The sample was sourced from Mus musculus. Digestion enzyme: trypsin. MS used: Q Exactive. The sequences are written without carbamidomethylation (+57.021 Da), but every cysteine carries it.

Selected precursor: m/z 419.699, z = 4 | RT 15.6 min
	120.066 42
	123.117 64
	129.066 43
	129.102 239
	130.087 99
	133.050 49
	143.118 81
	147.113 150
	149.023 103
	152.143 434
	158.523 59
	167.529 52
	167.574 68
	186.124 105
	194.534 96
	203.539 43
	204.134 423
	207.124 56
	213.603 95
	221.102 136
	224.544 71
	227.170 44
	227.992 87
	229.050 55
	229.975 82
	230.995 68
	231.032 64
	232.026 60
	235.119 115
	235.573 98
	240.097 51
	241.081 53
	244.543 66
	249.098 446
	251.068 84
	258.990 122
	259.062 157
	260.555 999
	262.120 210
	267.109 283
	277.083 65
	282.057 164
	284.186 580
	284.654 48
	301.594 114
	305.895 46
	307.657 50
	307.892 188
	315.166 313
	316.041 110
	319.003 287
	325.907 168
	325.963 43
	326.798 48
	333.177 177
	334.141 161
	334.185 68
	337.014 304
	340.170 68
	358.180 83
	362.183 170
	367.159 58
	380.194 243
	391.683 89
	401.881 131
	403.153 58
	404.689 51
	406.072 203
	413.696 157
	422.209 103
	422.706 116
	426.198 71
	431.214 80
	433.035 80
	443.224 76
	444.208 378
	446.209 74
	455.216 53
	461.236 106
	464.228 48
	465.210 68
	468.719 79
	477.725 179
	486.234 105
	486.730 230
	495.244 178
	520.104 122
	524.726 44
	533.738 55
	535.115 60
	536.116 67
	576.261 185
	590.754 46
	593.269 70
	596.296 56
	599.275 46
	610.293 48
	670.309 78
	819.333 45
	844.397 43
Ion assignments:
147.113 y1
204.134 y2
333.177 y3
461.236 y4
576.261 y5
267.109 b2
380.194 b3
307.657 b5++
358.180 b6++
844.397 b7
422.706 b7++
486.730 b8++
129.102 y1-H2O
130.087 y1-NH3
186.124 y2-H2O
315.166 y3-H2O
443.224 y4-H2O
444.208 y4-NH3
249.098 b2-H2O
362.183 b3-H2O
596.296 b5-H2O
413.696 b7-H2O++
477.725 b8-H2O++
465.210 PHTE internal
593.269 PHTEQ internal
Matches:
1) EHIPHTEQQDQEGK, very high
Modified residues: none
Calculated monoisotopic mass: 1674.7598 Da
Source protein: SPARC-like protein 1 (Sparcl1, P70663)
Position in protein: 285-298
Organism: Mus musculus
Residues whose order the peaks leave open: E1-H2, P4-H5